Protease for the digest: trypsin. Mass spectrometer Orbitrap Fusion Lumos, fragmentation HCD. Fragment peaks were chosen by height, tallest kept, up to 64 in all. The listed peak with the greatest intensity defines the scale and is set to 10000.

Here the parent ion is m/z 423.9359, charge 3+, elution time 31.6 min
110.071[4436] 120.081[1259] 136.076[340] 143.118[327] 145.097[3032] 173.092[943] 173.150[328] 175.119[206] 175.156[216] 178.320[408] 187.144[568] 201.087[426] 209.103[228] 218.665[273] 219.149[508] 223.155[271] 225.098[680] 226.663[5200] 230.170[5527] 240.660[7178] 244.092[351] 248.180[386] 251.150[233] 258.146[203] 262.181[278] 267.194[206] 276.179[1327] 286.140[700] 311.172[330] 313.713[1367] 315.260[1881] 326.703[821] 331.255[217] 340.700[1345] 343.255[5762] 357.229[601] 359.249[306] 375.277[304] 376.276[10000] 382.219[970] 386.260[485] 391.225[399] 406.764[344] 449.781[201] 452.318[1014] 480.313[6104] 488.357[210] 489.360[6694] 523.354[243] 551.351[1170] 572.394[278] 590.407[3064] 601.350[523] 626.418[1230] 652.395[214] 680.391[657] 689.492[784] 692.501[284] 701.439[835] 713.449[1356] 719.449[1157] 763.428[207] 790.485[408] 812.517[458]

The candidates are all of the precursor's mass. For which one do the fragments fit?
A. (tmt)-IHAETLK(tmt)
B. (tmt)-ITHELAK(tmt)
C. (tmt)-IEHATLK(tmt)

A, peptide (tmt)-IHAETLK(tmt).

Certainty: 99%
Peak annotations:
| m/z | ion |
|---|---|
| 110.071 | imm(H) |
| 173.092 | AE-CO internal |
| 201.087 | AE internal |
| 209.103 | HA internal |
| 230.170 | tag ion |
| 240.660 | b2²⁺ |
| 276.179 | b3²⁺ |
| 315.260 | a1 |
| 340.700 | b4²⁺ |
| 343.255 | b1 |
| 359.249 | y1-NH3 |
| 376.276 | y1 |
| 382.219 | b5-H2O²⁺ |
| 391.225 | b5²⁺ |
| 452.318 | a2 |
| 480.313 | b2 |
| 489.360 | y2 |
| 523.354 | a3 |
| 551.351 | b3 |
| 572.394 | y3-H2O |
| 590.407 | y3 |
| 652.395 | a4 |
| 680.391 | b4 |
| 701.439 | y4-H2O |
| 719.449 | y4 |
| 763.428 | b5-H2O |
| 790.485 | y5 |